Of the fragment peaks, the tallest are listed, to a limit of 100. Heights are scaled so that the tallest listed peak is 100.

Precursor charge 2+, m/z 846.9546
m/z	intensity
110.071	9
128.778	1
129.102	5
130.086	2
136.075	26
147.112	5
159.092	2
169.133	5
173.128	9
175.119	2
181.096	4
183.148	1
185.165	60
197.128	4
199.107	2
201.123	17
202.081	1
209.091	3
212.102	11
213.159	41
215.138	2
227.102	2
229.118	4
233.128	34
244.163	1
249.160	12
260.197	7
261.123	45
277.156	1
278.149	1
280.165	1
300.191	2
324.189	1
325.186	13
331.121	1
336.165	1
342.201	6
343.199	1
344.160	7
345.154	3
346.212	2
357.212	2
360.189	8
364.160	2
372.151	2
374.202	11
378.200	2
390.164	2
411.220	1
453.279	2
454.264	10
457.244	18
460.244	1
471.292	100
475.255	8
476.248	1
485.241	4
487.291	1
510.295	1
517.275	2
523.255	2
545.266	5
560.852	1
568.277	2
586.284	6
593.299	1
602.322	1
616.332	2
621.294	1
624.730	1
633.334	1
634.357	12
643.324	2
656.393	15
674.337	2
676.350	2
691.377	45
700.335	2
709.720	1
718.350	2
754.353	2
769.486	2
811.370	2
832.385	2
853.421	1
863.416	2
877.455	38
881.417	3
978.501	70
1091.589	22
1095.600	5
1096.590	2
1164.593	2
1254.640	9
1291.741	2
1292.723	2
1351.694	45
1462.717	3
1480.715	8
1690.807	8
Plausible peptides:
1. IVEPYITWGYPNLK	high, 99%
Modified residues: none
Formula: C83H121N17O21
Theoretical neutral mass: 1691.8923 Da
Matched intensity: 79%
Backbone bonds with an ion: 11 of 13
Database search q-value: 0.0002
Protein match: Large ribosomal subunit protein uL30 (107964351, A0A7M7IKY1)
Protein positions: 148-161
Measured neutral mass: 1691.895 Da
Stretches of unproven order: I1-V2, P11-N12
Annotated peaks: {"y(1) +K": 147.11, "y(2) +L": 260.20, "y(4) +PN": 471.29, "y(5) +Y": 634.36, "y(6) +G": 691.38, "y(7) +W": 877.46, "y(8) +T": 978.50, "y(9) +I": 1091.59, "y(10) +Y": 1254.64, "y(11) +P": 1351.69, "y(11)++": 676.35, "b(2) +IV": 213.16, "b(3) +E": 342.20, "b(5) +PY": 602.32, "y(1)-H2O": 129.10, "y(1)-NH3": 130.09, "y(3)-NH3": 357.21, "y(4)-H2O": 453.28, "y(4)-NH3": 454.26, "y(12)-H2O": 1462.72, "b(3)-H2O": 324.19, "a(2)": 185.17, "internal IT-H2O": 197.13, "internal EP-CO": 199.11, "internal VE-CO": 201.12, "internal EP-H2O": 209.09, "internal PN": 212.10, "internal IT": 215.14, "internal EP": 227.10, "internal VE": 229.12, "internal PY-CO": 233.13, "internal YI-CO": 249.16, "internal PY": 261.12, "internal YI": 277.16, "internal PNL": 325.19, "internal TWG": 345.15, "internal YIT-H2O": 360.19, "internal YIT": 378.20, "internal EPY": 390.16, "internal PYIT": 475.26, "internal PYITWG": 718.35, "Imm-Y": 136.08, "Imm-W": 159.09}

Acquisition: Material from Apis mellifera was analysed. The protein sample was treated with trypsin for digestion. The mass spectrometer was Q Exactive.